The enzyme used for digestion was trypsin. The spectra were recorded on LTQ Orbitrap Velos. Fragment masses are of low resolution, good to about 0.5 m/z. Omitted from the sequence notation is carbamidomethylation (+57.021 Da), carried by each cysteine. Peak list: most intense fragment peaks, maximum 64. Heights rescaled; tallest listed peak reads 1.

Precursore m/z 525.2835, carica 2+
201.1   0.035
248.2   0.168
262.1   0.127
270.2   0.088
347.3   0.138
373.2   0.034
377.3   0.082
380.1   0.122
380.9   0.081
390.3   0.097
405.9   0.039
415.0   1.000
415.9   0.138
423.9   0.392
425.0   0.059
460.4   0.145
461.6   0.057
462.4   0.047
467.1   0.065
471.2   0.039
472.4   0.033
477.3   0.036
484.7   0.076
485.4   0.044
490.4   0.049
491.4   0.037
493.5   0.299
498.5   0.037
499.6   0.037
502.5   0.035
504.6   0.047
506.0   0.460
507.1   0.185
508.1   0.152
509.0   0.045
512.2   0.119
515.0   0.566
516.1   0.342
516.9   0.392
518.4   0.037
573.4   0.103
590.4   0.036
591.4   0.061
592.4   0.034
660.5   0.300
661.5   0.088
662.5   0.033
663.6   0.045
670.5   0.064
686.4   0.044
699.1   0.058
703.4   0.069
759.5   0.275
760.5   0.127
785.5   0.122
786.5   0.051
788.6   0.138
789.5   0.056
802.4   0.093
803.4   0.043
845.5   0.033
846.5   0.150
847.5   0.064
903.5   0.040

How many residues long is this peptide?
9 residues in total.

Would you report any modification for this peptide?
Yes, modified as follows: oxidation on M1.

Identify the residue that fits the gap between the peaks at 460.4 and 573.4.
The spacing of 113.0 matches leucine or isoleucine (L/I), whose residue mass is 113.1.

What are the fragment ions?
  248.2 y2
  262.1 b2
  347.3 y3
  373.2 b3-17
  390.3 b3
  460.4 y4
  461.6 y4+i
  477.3 b4
  573.4 y5
  590.4 b5
  660.5 y6
  661.5 y6+i
  686.4 b6-17
  703.4 b6
  785.5 b7-17
  786.5 b7-17+i
  788.6 y7
  789.5 y7+i
  802.4 b7
  803.4 b7+i
  903.5 b8

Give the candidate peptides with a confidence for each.
M(+15.99)NQSLLVTK
Confidence: 99%